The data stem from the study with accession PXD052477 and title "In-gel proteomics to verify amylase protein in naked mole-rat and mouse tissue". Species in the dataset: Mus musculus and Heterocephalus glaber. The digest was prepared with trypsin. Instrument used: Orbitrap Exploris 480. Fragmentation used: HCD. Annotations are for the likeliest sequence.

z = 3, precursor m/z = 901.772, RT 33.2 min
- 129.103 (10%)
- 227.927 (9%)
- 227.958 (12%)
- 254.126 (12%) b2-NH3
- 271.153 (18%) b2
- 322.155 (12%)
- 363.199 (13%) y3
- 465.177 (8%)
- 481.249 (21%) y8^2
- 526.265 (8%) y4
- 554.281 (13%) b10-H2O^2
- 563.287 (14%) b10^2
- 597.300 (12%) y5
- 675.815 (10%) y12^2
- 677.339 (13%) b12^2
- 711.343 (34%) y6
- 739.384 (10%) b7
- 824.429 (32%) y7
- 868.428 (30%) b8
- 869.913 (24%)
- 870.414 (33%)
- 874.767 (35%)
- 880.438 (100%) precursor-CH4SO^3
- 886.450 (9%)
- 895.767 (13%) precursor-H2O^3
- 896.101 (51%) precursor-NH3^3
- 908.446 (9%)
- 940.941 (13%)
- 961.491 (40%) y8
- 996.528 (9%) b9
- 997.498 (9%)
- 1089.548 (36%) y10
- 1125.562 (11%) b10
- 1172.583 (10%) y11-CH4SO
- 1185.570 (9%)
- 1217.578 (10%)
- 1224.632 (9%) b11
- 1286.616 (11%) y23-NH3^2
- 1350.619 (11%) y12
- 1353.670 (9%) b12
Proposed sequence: NRPGNSLEKEVENM[Oxidation]GAHLNAYSTR - 0.99
PTMs: oxidation on M14; Calculated mass: 2702.2831 Da; Explained intensity: 73%; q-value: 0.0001; Measured neutral mass: 2702.294 Da; Order not fixed by the main ion series: N1-R2, P3-L7, N13-M14, G15-A16, S22-R24